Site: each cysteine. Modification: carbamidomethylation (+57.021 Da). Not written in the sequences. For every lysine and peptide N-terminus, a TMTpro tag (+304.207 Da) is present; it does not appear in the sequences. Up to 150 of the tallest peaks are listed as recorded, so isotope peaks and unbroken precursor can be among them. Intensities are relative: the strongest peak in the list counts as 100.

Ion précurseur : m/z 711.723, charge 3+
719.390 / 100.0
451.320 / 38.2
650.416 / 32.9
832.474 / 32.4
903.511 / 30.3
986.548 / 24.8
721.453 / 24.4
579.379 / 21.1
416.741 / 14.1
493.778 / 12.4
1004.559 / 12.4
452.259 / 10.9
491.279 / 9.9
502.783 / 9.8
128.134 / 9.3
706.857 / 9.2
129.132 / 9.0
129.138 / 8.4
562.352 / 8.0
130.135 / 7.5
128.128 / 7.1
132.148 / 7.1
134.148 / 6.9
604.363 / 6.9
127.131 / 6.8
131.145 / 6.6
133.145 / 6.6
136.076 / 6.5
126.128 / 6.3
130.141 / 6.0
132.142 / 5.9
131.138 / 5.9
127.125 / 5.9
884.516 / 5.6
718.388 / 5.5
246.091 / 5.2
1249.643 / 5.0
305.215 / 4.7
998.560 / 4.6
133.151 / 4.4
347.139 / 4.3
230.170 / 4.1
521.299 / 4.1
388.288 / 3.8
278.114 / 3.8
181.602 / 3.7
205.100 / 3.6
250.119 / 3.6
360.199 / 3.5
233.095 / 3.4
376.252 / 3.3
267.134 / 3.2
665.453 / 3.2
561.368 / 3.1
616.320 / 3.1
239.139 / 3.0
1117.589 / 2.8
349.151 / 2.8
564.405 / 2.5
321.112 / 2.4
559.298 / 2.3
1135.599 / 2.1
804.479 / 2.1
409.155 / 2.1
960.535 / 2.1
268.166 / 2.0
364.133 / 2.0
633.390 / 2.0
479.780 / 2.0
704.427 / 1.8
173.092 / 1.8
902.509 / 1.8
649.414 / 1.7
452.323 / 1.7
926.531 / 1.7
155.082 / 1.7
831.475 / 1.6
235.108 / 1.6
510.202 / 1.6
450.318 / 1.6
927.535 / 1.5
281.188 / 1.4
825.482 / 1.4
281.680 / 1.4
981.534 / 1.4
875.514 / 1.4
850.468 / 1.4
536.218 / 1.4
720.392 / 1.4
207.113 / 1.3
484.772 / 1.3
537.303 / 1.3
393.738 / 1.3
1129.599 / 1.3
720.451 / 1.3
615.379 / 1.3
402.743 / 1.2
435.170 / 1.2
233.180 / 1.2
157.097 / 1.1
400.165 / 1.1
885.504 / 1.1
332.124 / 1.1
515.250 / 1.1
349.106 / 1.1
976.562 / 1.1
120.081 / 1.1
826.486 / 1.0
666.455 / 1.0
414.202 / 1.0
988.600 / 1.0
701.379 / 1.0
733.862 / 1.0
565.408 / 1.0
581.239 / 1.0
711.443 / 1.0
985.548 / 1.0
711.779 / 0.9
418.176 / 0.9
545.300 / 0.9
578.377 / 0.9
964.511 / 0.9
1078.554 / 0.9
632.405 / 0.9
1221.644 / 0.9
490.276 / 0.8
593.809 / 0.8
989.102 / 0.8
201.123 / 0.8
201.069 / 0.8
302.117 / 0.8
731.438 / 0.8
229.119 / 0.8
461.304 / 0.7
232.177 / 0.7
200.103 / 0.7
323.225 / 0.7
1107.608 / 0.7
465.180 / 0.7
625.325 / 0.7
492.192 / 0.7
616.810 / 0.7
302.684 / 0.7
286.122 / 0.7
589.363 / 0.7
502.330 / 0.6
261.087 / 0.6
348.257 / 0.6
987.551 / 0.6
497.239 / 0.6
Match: ADLDIATMNYAAQK [very high, 99%]
Modified residues: only the fixed ones | Calculated monoisotopic mass: 2132.1433 Da | Intensity explained: 77% | Protein: tRNA pseudouridine(38/39) synthase (Pus3, Q9JI38) | Protein positions: 203-216 | Organism: Mus musculus | Precursor neutral mass: 2132.147 Da
Fragment annotation: 451.32 [y1] | 579.38 [y2] | 650.42 [y3] | 721.45 [y4] | 884.52 [y5] | 998.56 [y6] | 1129.60 [y7] | 376.25 [b1] | 491.28 [b2] | 604.36 [b3] | 719.39 [b4] | 832.47 [b5] | 903.51 [b6] | 1004.56 [b7] | 1135.60 [b8] | 1249.64 [b9] | 561.37 [y2-18] | 562.35 [y2-17] | 281.68 [y2-17(2+)] | 632.41 [y3-18] | 633.39 [y3-17] | 704.43 [y4-17] | 981.53 [y6-17] | 701.38 [b4-18] | 885.50 [b6-18] | 986.55 [b7-18] | 1117.59 [b8-18] | 348.26 [a1] | 804.48 [a5] | 875.51 [a6] | 976.56 [a7] | 1107.61 [a8] | 1221.64 [a9] | 155.08 [int AT-18] | 173.09 [int AT] | 200.10 [int AQ] | 201.12 [int DL-28] | 205.10 [int TM-28] | 207.11 [int YA-28] | 229.12 [int DL] | 233.10 [int TM] | 235.11 [int YA] | 246.09 [int MN] | 250.12 [int NY-28] | 278.11 [int NY] | 347.14 [int TMN] | 349.15 [int NYA] | 409.16 [int MNY] | 418.18 [int ATMN] | 510.20 [int TMNY] | 136.08 [immonium Y] | 305.22 [tag ion] | 126.13 [reporter] | 127.13 [reporter] | 127.13 [reporter] | 128.13 [reporter] | 128.13 [reporter] | 129.13 [reporter] | 129.14 [reporter] | 130.14 [reporter] | 130.14 [reporter] | 131.14 [reporter] | 131.15 [reporter] | 132.14 [reporter] | 132.15 [reporter] | 133.15 [reporter] | 133.15 [reporter] | 134.15 [reporter] | 452.32 [y1 isotope] | 720.39 [b4 isotope] | 987.55 [b7-18 isotope]

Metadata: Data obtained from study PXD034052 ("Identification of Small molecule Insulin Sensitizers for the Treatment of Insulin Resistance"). Sample source (organism): Mus musculus. Conditions of this sample: multiplex: pooled TMTpro-16plex channels of mixed experimental conditions. Proteins were proteolysed with trypsin. Instrument and fragmentation method: Orbitrap Eclipse, HCD.